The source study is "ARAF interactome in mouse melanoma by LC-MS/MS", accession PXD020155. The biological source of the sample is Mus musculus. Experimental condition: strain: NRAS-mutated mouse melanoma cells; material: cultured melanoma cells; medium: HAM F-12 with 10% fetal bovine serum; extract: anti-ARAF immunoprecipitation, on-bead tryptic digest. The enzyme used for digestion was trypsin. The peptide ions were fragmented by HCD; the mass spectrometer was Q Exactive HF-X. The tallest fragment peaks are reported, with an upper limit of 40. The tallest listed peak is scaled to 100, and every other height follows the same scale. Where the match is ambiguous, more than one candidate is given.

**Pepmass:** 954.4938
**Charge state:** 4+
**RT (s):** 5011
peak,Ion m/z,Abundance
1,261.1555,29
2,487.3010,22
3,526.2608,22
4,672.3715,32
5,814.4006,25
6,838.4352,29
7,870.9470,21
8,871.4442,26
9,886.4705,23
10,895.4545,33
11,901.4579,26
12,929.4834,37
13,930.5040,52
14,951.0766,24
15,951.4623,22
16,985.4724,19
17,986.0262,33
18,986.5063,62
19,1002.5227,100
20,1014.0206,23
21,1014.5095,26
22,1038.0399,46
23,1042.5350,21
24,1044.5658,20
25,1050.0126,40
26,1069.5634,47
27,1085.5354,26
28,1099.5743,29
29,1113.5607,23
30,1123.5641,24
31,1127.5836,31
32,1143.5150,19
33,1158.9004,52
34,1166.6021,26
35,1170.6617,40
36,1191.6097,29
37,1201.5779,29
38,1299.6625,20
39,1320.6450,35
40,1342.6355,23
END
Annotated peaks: 487.30: y4; 1044.57: y9; 1191.61: y10; 1320.65: y11; 838.44: y14²⁺; 930.50: y16²⁺; 1038.04: y18²⁺; 1166.60: y21²⁺; 951.46: y25³⁺; 1158.90: y31³⁺; 901.46: y32⁴⁺; 814.40: b15²⁺; 870.95: b16²⁺; 1014.02: b19²⁺; 886.47: y15-NH3²⁺; 986.03: y17-NH3²⁺; 526.26: PNGEK internal; 871.44: b16²⁺ M+1
Possible sequences:
  IVKPNGEKPDEFESGISQALLELEM[Oxidation]NSDLKAQLR (confidence 90%)
Mods: oxidation on M25; Calculated monoisotopic mass: 3813.9459 Da; Explained intensity: 42%; Cleavages seen: 13 of 33